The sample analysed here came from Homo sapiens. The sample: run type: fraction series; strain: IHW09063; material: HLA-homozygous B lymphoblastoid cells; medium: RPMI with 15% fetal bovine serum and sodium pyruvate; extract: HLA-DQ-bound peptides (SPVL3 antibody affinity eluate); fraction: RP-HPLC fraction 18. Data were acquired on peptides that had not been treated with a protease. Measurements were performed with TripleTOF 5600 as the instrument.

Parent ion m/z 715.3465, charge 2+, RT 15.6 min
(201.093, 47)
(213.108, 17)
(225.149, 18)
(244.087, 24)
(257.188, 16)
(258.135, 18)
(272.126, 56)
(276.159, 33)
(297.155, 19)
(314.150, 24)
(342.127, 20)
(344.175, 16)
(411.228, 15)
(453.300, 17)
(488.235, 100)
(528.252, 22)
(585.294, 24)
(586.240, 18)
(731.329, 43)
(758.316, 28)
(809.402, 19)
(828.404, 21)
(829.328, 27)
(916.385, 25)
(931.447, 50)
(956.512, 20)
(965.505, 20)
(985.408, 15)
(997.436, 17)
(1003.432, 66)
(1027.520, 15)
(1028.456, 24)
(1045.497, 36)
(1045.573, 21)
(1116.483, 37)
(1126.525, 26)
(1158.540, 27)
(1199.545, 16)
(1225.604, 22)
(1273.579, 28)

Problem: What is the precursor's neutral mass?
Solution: The expression (m/z − 1.00728) × 2 evaluates to 1428.678 Da.

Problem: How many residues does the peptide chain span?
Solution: Residue count: 13.

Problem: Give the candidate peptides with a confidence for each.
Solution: GVDLNSIQDPDEK - 99%

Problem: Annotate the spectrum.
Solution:
b3	272.126
y2	276.159
PDE internal	342.127
y4	488.235
y5-NH3	586.240
y6	731.329
b8-H2O	809.402
y8	931.447
y9-NH3	1028.456
y9	1045.497
y10	1158.540
y11	1273.579

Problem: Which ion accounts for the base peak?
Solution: For m/z 488.235, the assignment is y4: the last 4 residues (PDEK), charge 1+.

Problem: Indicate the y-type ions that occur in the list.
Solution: y2, y4, y6, y8, y9, y10 and y11.

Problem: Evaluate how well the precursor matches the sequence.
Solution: Error in ppm: +3.6 (calculated m/z 715.3439).